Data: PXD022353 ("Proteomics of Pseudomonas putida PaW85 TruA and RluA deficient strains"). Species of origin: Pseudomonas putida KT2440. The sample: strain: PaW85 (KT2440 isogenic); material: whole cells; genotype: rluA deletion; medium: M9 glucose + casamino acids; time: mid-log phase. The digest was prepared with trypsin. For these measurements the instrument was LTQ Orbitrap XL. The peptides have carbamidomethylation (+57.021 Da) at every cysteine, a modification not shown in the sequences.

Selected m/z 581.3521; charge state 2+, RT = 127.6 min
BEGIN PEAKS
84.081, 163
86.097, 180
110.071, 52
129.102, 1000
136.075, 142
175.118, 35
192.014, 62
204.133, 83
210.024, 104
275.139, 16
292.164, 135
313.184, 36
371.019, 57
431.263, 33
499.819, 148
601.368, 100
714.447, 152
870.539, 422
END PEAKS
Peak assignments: 204.133: y2 +GK; 431.263: y4 +NI; 601.368: y6 +GI; 714.447: y7 +L; 870.539: y9 +GV; 499.819: y10 2+ +K; 292.164: b2 +YK; 129.102: y1-H2O; 275.139: b2-NH3; 84.081: immonium K-NH3; 86.097: immonium L/I; 136.075: immonium Y
Match: YKGVLGINIGK (almost certain)
Chemical formula: C54H92N14O14
Precursor mass error: -1.8 ppm
Explained intensity: 88%
Cleavages seen: 6 of 10
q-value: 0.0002
Source protein: Dihydroorotate dehydrogenase (quinone) (pyrD, Q88L40)
Precursor neutral mass: 1160.690 Da